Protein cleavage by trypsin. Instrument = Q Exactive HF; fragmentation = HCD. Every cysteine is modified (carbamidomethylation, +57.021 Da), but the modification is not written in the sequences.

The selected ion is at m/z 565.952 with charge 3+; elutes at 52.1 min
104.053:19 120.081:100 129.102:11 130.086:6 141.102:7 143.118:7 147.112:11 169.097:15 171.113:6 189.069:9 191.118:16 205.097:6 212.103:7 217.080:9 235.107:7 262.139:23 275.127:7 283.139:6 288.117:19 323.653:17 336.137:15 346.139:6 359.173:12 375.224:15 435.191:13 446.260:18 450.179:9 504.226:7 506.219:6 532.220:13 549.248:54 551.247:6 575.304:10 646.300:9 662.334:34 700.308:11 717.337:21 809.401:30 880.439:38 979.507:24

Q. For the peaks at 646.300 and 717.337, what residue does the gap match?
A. Gap of 71.037 observed, consistent with residue mass 71.037 for alanine (A).

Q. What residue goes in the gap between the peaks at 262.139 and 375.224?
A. A residue mass of 113.084, that of leucine or isoleucine (L/I), matches the observed gap of 113.085.

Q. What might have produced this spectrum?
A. MGFVNPAVAFSEALDK 0.99

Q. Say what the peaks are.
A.
ion	m/z
imm M	104.053
imm F	120.081
y1-18	129.102
y1-17	130.086
int. PA-28	141.102
int. AV-28	143.118
y1	147.112
int. PA	169.097
int. AV	171.113
b2	189.069
int. GF	205.097
int. NP	212.103
int. SE	217.080
int. FS	235.107
y2	262.139
int. NPA	283.139
int. SEA	288.117
b3	336.137
y3	375.224
y4	446.260
b5-17	532.220
b5	549.248
y5	575.304
b6	646.300
y6	662.334
b7-17	700.308
b7	717.337
y7	809.401
y8	880.439
y9	979.507

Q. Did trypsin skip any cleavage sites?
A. The peptide contains none.

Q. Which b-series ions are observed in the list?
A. b2, b3, b5, b6 and b7.

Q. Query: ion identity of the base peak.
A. The peak at m/z 120.081 comes from imm F, that is, the immonium ion of phenylalanine.

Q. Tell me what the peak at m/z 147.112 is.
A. The peak at m/z 147.112 is y1: the last residue (K), charge 1+.